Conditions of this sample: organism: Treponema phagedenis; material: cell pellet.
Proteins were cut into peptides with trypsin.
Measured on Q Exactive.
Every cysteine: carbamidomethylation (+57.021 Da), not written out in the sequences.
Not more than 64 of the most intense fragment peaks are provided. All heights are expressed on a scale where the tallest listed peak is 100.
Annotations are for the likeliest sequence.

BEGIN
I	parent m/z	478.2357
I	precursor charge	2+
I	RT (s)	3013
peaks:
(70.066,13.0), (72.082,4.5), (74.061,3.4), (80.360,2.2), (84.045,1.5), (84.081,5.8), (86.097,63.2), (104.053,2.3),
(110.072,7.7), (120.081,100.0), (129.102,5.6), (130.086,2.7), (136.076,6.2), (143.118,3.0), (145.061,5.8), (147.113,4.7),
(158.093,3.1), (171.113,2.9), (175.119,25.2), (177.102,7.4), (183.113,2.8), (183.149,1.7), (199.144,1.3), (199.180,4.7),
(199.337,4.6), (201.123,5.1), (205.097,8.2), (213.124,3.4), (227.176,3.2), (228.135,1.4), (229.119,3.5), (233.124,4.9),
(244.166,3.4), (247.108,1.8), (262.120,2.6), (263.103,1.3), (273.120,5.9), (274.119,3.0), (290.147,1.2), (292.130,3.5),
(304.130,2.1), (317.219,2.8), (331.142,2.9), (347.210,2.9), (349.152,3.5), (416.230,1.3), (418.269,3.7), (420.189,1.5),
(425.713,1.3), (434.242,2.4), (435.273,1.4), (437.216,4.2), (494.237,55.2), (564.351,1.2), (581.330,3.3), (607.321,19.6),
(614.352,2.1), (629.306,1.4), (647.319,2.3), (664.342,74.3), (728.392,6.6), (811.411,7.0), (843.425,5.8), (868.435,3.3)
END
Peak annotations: [(175.119, "y1 +R"), (290.147, "y2 +D"), (437.216, "y3 +F"), (494.237, "y4 +G"), (607.321, "y5 +L"), (664.342, "y6 +G"), (811.411, "y7 +F"), (868.435, "y8 +G"), (145.061, "b2 +SG"), (292.130, "b3 +F"), (349.152, "b4 +G"), (158.093, "y1-NH3"), (273.120, "y2-NH3"), (420.189, "y3-NH3"), (647.319, "y6-NH3"), (425.713, "y8-H2O(2+)"), (274.119, "b3-H2O"), (331.142, "b4-H2O"), (143.118, "GL-CO internal"), (171.113, "GL internal"), (177.102, "GF-CO internal"), (205.097, "GF internal"), (228.135, "GLG internal"), (262.120, "GFG internal"), (263.103, "FD internal"), (86.097, "Imm-L/I"), (120.081, "Imm-F")]
Peptide call: SGFGLGFDR
Probability: 99%
Other contenders: -
Modified residues: none | Chemical formula: C43H62N12O13 | Precursor mass error: +1.0 ppm | Bond coverage: 8 of 8 | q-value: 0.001 | Neutral mass: 954.457 Da | Specificity: one end was not made by the enzyme | Order not shown by the fragments: none